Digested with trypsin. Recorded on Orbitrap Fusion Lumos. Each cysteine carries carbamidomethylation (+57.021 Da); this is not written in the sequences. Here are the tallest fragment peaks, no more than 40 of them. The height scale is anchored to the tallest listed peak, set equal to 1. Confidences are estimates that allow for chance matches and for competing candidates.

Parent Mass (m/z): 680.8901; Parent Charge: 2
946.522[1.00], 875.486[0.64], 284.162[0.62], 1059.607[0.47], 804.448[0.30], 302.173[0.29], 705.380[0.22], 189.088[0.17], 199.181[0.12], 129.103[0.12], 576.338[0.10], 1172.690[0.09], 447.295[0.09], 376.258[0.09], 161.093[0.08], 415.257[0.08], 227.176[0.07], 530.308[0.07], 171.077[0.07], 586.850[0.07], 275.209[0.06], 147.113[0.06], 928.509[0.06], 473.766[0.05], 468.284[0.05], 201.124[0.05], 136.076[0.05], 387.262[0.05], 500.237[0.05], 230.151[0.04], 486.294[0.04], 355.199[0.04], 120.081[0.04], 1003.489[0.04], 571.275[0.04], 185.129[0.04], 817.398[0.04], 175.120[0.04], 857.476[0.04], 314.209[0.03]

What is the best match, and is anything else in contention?
TSLLAAVEEATKK
Estimated confidence: 0.99

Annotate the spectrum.
ion	m/z
y1-H2O	129.103
y1	147.113
a2	161.093
b2-H2O	171.077
internal-LA	185.129
b2	189.088
internal-LL-CO	199.181
internal-SL	201.124
internal-LL	227.176
internal-TK	230.151
y2	275.209
b3-H2O	284.162
b3	302.173
internal-SLL	314.209
y3	376.258
a4	387.262
b4	415.257
y4	447.295
b5-H2O	468.284
y9++	473.766
b5	486.294
y10++	530.308
y5	576.338
y11++	586.850
y6	705.380
y7	804.448
y8-H2O	857.476
y8	875.486
y9-H2O	928.509
y9	946.522
y10	1059.607
y11	1172.690

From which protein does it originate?
Apolipoprotein A-I (APOA1, A0A6J2BWZ3), residues 250 to 262.

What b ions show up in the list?
b2, b3, b4 and b5.